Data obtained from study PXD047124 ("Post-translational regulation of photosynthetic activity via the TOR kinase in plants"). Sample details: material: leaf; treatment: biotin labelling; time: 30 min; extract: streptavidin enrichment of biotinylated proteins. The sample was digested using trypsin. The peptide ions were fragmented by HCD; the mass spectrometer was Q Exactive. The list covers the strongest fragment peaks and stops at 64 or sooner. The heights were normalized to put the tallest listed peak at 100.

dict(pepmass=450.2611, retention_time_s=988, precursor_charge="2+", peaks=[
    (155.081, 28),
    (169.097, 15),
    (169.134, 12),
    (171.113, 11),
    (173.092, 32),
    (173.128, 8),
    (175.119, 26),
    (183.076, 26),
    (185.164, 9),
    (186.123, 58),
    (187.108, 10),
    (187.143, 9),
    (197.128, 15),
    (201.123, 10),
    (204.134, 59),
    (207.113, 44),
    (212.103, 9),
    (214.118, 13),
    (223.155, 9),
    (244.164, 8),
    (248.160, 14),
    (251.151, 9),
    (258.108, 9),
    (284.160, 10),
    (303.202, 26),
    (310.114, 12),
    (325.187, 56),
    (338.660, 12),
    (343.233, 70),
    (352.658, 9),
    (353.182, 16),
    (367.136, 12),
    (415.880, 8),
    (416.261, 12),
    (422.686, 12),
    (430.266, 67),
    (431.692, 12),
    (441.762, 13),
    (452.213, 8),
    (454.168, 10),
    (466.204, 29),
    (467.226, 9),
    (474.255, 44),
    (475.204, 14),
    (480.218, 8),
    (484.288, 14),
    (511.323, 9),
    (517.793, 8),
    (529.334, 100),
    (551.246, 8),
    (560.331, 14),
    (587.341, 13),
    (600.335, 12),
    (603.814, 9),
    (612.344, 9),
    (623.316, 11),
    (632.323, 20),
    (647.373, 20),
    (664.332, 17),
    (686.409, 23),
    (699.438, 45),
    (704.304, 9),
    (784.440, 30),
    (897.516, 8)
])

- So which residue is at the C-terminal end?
  K (lysine).

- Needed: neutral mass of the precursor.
  898.508 Da, i.e. (m/z − 1.00728) × 2.

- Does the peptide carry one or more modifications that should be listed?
  No.

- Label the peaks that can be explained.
  173.092 is a2+, 183.076 is b2-H2O+, 258.108 is b3+, 284.160 is int. VSP, 343.233 is y3+, 353.182 is b4-H2O+, 430.266 is y4+, 511.323 is y5-H2O+, 529.334 is y5+, 699.438 is y7+

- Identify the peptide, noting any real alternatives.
    EAGIVSPVK - 0.90

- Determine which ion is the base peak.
  Peak m/z 529.334 -> y5+: the last 5 residues (VSPVK), charge 1+.

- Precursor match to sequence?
  From the calculated m/z, 450.2635, an error of -5.3 ppm follows.